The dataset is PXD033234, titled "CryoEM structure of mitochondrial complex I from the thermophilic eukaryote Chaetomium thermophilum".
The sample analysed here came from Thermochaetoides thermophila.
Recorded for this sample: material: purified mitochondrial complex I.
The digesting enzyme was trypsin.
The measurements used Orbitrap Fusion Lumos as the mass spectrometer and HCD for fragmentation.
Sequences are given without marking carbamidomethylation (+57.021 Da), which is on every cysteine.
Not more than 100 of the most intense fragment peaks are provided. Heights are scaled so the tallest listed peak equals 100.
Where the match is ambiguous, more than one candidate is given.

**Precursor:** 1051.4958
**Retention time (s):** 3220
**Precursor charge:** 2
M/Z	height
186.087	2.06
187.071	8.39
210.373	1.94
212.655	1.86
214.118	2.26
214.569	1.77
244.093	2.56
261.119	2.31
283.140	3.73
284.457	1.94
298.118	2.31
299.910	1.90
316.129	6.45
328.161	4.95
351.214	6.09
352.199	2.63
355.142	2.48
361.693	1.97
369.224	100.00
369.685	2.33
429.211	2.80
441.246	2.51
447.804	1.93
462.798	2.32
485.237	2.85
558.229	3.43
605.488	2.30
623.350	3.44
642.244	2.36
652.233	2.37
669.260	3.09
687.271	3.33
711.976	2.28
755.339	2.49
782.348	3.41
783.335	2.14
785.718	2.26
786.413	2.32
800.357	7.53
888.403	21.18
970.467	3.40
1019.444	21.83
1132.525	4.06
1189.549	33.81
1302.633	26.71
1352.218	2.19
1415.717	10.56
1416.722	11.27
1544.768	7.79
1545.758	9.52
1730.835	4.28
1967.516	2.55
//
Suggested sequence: GEGQWEILGIMPCFDPPR
Match probability: 99%
Close rivals: n/a
PTMs: only the fixed ones; Molecular formula: C94H140N24O27S2; Error: +0.4 ppm; Matched intensity: 80%; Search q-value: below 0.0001; Protein match: Plasma membrane ATPase (CTHT_0008510, G0S027); Location: 517-534; Precursor neutral mass: 2100.977 Da; Order taken from the database: G1-E2, P12-D15, P16-R18
What each peak is: int GQ at 186.087, b2 at 187.071, b3 at 244.093, int WE-H2O at 298.118, int WE at 316.129, y3-H2O at 351.214, y3-NH3 at 352.199, y3 at 369.224, int WEI at 429.211, b5 at 558.229, b6-H2O at 669.260, b6 at 687.271, b7-H2O at 782.348, b7-NH3 at 783.335, b7 at 800.357, y7 at 888.403, b9 at 970.467, y8 at 1019.444, y9 at 1132.525, y10 at 1189.549, y11 at 1302.633, y12 at 1415.717, y12 isotope at 1416.722, y13 at 1544.768, y14 at 1730.835